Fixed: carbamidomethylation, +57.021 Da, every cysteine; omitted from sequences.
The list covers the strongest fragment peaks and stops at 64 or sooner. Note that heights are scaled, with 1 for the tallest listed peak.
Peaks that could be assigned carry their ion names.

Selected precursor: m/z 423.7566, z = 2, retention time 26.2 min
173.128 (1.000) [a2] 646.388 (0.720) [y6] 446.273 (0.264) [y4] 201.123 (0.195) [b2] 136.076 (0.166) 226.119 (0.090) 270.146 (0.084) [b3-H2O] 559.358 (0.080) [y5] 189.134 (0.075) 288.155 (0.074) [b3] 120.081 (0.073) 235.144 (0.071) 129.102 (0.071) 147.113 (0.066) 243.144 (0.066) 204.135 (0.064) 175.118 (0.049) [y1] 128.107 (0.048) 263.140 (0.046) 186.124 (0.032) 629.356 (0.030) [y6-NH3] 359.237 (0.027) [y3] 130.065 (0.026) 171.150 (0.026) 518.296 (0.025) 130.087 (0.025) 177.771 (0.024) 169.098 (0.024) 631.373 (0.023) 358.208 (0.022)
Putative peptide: SLSLSIAR, probability 0.50; alternatively SLSLSLAR, probability 0.50
These differ only by I and L, which have the same mass.
Precursor neutral mass: 845.499 Da

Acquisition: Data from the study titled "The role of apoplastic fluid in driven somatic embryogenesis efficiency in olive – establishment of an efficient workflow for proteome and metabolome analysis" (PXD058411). Organism of origin: Olea europaea subsp. europaea. Sample conditions: strain: cultivar Galega vulgar, embryogenic line; material: conditioned culture medium (secretome). The proteins had been digested by trypsin. Instrument: Orbitrap Exploris 240.